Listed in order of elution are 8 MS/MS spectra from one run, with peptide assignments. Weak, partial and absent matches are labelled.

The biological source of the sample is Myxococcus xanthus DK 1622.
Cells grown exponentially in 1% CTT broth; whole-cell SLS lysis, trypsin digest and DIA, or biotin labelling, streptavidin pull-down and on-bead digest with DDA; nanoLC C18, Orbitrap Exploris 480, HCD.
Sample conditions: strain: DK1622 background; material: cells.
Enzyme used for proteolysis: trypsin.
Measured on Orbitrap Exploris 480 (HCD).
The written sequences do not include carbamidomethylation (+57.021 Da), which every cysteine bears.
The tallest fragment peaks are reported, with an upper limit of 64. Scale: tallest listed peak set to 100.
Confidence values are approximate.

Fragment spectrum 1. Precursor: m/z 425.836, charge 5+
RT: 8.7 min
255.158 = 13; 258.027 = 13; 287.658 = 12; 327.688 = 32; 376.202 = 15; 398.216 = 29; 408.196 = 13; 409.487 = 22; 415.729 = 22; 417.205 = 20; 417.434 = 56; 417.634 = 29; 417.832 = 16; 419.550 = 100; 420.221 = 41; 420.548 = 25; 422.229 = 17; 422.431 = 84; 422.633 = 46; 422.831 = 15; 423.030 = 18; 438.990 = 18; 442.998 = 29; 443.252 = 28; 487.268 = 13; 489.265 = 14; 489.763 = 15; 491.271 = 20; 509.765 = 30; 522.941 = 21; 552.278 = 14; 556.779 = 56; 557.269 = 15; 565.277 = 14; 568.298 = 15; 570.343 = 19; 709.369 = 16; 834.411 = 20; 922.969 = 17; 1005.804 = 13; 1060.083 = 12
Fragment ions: none made
Best hit: unidentified

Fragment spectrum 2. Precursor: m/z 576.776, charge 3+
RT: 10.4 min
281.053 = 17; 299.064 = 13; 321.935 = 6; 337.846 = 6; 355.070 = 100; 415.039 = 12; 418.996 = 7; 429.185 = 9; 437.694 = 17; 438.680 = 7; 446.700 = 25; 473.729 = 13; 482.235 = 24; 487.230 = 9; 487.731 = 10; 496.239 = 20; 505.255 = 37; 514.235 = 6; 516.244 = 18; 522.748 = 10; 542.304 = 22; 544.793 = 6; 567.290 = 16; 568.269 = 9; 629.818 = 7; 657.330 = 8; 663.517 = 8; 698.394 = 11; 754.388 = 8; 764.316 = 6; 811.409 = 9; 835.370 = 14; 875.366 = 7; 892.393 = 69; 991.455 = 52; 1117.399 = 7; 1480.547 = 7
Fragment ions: none made
Best hit: unidentified

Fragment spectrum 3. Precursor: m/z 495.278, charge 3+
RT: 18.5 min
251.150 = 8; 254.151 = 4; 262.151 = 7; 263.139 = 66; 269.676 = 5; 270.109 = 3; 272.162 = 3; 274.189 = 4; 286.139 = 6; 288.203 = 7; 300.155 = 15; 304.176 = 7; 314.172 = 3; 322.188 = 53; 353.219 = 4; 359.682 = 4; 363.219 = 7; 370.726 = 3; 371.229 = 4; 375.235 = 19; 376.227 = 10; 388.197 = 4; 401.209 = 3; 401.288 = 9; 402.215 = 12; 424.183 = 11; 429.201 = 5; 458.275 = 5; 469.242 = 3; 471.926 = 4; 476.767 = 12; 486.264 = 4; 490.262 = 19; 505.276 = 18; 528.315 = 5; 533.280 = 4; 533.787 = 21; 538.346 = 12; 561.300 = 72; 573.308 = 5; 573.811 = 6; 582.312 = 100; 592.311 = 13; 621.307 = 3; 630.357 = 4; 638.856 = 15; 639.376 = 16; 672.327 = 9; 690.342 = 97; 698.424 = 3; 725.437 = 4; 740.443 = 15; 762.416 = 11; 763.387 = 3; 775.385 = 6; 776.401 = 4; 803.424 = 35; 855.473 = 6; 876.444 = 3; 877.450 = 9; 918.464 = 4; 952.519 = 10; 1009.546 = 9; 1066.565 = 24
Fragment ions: none made
Best hit: unknown
Seems to contain ions of: AHLPGGPDTTHLLR, 3+, precursor 495.60. Ions: 288.20 -> y2 | 322.19 -> b3 | 401.29 -> y3 | 533.28 -> b6 | 538.35 -> y4 | 740.44 -> y6 | 855.47 -> y7 | 952.52 -> y8 | 1009.55 -> y9 | 1066.57 -> y10

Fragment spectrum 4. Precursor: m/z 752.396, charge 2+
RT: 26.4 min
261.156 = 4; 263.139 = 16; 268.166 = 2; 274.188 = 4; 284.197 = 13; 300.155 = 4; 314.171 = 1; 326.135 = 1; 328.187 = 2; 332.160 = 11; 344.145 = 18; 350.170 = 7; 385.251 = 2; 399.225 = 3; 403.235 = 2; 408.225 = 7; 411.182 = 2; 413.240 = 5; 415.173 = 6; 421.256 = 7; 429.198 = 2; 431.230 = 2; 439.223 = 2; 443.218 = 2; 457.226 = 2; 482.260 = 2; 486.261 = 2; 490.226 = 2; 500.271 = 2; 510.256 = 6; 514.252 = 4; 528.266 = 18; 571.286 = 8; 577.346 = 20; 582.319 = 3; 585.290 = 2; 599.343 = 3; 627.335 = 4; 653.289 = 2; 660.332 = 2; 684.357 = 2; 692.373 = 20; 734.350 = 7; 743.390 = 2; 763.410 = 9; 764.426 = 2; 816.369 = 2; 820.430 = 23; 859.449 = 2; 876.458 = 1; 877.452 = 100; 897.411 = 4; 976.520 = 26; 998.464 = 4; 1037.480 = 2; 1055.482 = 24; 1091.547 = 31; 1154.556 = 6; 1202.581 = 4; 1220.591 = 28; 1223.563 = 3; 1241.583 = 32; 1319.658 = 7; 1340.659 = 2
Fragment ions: none made
Best hit: no reliable match
Seems to contain ions of: LAVEDVGGANGVFVR, 2+, precursor 751.90. Ions: 274.19 -> y2 | 284.20 -> b3 | 413.24 -> b4 | 421.26 -> y3 | 528.27 -> b5 | 577.35 -> y5 | 627.34 -> b6 | 684.36 -> b7

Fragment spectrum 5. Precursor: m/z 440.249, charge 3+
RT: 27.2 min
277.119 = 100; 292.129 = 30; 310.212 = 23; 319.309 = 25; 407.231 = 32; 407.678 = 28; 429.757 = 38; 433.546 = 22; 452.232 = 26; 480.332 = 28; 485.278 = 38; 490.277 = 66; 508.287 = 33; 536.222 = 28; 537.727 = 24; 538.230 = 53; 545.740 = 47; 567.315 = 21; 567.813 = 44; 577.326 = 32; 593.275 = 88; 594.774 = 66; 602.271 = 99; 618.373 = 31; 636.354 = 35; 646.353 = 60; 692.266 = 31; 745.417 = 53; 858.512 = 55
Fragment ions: 646.35 -> y5 | 745.42 -> y6 +V | 858.51 -> y7 +L | 429.76 -> y7++ | 567.81 -> y9++ +FE | 485.28 -> y8-H2O++
Best hit: AIFELVDEVKR [0.40]; alternatively ALFELVDEVKR [0.40]

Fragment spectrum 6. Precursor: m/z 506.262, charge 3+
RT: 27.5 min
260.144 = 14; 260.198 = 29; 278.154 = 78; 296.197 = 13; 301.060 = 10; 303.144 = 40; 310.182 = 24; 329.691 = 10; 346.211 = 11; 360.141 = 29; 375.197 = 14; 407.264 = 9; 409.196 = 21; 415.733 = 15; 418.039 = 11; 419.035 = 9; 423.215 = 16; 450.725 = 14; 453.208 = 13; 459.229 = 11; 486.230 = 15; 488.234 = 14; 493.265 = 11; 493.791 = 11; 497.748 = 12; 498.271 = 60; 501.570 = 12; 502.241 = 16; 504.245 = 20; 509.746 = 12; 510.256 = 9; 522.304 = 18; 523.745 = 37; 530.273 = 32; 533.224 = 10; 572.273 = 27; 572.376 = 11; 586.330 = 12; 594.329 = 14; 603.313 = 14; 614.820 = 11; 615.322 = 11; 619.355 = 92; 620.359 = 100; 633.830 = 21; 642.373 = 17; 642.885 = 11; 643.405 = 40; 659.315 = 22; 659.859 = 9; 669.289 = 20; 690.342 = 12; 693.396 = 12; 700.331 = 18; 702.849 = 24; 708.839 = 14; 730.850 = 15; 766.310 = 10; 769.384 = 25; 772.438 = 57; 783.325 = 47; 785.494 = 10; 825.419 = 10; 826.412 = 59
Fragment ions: none made
Best hit: no confident match

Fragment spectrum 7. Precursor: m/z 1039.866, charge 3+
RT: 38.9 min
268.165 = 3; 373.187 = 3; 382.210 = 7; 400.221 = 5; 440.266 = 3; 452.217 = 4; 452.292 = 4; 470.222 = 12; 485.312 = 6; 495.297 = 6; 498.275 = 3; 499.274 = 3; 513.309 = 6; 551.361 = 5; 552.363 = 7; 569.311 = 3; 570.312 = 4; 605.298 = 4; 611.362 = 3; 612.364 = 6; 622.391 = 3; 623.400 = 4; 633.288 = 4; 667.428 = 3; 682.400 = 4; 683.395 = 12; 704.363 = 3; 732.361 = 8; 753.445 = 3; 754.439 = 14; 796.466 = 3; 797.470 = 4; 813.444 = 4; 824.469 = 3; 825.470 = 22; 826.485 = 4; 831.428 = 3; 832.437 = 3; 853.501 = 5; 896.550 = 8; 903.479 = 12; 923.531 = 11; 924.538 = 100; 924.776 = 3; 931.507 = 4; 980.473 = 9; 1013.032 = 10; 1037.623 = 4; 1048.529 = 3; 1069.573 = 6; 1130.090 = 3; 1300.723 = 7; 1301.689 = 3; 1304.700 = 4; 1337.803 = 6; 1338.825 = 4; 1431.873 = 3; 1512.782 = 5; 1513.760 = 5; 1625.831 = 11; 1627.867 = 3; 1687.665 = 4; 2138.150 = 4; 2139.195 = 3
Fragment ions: none made
Best hit: none found

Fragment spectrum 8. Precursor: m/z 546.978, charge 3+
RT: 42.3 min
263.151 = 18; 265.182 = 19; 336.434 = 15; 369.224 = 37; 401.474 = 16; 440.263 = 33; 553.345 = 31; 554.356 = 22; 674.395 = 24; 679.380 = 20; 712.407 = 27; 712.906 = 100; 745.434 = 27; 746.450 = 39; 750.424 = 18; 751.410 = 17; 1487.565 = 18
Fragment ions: none made
Best hit: no confident match